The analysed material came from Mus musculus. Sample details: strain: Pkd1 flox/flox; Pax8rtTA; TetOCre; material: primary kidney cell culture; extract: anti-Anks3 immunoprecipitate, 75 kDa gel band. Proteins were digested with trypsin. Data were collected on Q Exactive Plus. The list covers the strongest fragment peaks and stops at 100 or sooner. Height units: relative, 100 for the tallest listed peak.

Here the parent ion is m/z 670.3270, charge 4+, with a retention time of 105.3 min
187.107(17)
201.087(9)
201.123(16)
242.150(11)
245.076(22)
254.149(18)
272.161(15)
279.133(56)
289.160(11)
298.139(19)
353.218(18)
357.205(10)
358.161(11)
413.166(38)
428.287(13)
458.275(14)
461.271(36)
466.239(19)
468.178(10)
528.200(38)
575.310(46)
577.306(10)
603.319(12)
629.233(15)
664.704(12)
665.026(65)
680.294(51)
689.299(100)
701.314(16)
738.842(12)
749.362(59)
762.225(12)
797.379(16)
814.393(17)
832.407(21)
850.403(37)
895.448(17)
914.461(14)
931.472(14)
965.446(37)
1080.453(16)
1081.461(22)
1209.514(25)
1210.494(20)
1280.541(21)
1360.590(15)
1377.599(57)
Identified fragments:
y4 461.271
y5 575.310
y6 749.362
y7 850.403
y8 965.446
y9 1080.453
y10 1209.514
y11 1280.541
y12 1377.599
y12++ 689.299
y13++ 738.842
b2 187.107
b8 832.407
b9 931.472
y12-NH3 1360.590
y12-H2O++ 680.294
b7-H2O 701.314
b8-H2O 814.393
b9-NH3 914.461
int(AE) 201.087
int(SL) 201.123
int(ED) 245.076
int(ALS-H2O) 254.149
int(ALS) 272.161
int(PAE) 298.139
int(PAED) 413.166
y9 13C 1081.461
Sequences that fit:
  VSTTENSLVALSVPAEDDTC[+71.0371]NSQVK (90%)
PTMs: propionamide on C20; Molecular formula: C110H184N30O45S; Theoretical neutral mass: 2677.2753 Da; Precursor mass error: +1.4 ppm; Backbone bonds with an ion: 13 of 24; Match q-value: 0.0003; Source protein: LIM domain and actin-binding protein 1 (Lima1, Q9ERG0); Position in protein: 323-347; Organism: Mus musculus; Neutral mass: 2677.279 Da